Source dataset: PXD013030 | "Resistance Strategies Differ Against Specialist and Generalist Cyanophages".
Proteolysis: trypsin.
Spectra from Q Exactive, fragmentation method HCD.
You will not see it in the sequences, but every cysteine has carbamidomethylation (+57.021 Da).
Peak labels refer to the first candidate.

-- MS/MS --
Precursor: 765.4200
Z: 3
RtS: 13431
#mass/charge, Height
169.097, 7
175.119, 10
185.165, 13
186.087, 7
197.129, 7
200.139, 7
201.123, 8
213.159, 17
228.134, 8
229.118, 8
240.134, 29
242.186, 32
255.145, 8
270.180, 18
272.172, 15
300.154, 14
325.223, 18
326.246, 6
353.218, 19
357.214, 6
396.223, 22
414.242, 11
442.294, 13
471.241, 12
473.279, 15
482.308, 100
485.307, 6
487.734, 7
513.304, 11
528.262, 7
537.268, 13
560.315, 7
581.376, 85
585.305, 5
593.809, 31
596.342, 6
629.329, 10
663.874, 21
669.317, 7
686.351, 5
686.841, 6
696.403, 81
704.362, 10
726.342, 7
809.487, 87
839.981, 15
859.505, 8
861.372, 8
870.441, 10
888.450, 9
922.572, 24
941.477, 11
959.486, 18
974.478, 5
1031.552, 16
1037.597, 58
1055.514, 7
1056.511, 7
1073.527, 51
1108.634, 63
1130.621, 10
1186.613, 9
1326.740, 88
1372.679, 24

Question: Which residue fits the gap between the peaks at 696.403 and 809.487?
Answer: The residue matching the gap of 113.084 is leucine or isoleucine (L/I), residue mass 113.084.

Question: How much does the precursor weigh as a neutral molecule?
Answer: 2293.238 Da, which is the difference m/z − 1.00728 multiplied by 3.

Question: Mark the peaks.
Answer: [(482.308, "y4"), (809.487, "y7"), (581.376, "y5"), (696.403, "y6"), (1108.634, "y10"), (1037.597, "y9"), (1073.527, "b11"), (1372.679, "b14"), (922.572, "y8"), (959.486, "b10"), (213.159, "b2"), (272.172, "y2"), (473.279, "b4"), (300.154, "int. IAD"), (185.165, "a2"), (941.477, "b10-H2O"), (175.119, "y1"), (629.329, "b6-H2O"), (870.441, "b9-H2O"), (704.362, "b7"), (1186.613, "b12"), (888.450, "b9"), (228.134, "int. NI"), (255.145, "y2-NH3"), (229.118, "int. DI"), (201.123, "int. DI-CO"), (560.315, "b5"), (200.139, "int. NI-CO"), (1056.511, "b11-NH3"), (197.129, "int. VP"), (1055.514, "b11-H2O"), (186.087, "int. AN"), (326.246, "b3"), (686.351, "b7-H2O")]

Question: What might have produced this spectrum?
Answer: IVLM(+15.99)SSGPSANIADIIDVPLPR
Est. probability: 99%

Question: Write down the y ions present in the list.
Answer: y1, y2, y4, y5, y6, y7, y8, y9 and y10.

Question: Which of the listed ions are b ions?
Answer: b2, b3, b4, b5, b7, b9, b10, b11, b12 and b14.